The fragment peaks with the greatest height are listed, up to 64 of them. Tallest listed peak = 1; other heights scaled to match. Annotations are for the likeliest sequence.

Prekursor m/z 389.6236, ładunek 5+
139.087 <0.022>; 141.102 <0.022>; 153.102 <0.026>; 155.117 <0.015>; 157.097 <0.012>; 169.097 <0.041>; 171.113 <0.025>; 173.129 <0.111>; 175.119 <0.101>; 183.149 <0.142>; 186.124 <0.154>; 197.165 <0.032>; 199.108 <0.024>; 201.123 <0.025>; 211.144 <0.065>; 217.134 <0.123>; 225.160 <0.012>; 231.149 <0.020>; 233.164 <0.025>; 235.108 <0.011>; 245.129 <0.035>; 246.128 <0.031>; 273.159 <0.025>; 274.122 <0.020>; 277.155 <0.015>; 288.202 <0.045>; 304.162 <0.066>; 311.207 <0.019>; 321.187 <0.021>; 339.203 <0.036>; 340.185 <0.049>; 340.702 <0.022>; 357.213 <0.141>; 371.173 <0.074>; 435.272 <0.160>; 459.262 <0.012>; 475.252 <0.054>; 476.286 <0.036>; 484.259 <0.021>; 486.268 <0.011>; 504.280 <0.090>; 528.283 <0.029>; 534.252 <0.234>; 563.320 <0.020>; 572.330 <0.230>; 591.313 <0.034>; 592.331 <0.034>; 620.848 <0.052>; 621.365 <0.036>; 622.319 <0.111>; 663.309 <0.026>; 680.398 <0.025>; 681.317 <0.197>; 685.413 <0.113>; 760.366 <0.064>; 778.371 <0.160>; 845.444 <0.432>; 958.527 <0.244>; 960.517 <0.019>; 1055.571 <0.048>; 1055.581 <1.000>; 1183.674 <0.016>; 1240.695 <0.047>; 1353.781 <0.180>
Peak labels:
int LG: 171.113
int SL-CO: 173.129
y1: 175.119
int PL-CO: 183.149
int GK: 186.124
int SL: 201.123
int PL: 211.144
b2-NH3: 225.160
int FS: 235.108
int LC(cam)-CO: 246.128
int LC(cam): 274.122
y2: 288.202
b3-H2O: 339.203
b3-NH3: 340.185
b3: 357.213
int PLC(cam): 371.173
y3: 435.272
a4: 476.286
int PLC(cam)L: 484.259
b4-H2O: 486.268
b4: 504.280
a5: 563.320
y4: 572.330
b5: 591.313
y10^2: 620.848
y5: 685.413
y6: 845.444
y7: 958.527
y8: 1055.581
y9: 1183.674
y10: 1240.695
y11: 1353.781
First choice: KLDFSLGKPLC(cam)LHFLR
Probability: 0.99
Modifications: carbamidomethylation on C11; Chemical formula: C91H146N24O21S; Monoisotopic mass: 1943.0815 Da; Intensity explained: 70%; Protein: Cyclin B (NEMVEDRAFT_v1g126046, A7SPG5); Order not fixed by the main ion series: K1-D3

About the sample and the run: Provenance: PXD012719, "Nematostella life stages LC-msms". The sample analysed here came from Nematostella vectensis. Proteolysis: trypsin. The measurements were made on Q Exactive. Multiply charged fragments may be listed at their singly charged m/z, since the data were charge-deconvoluted.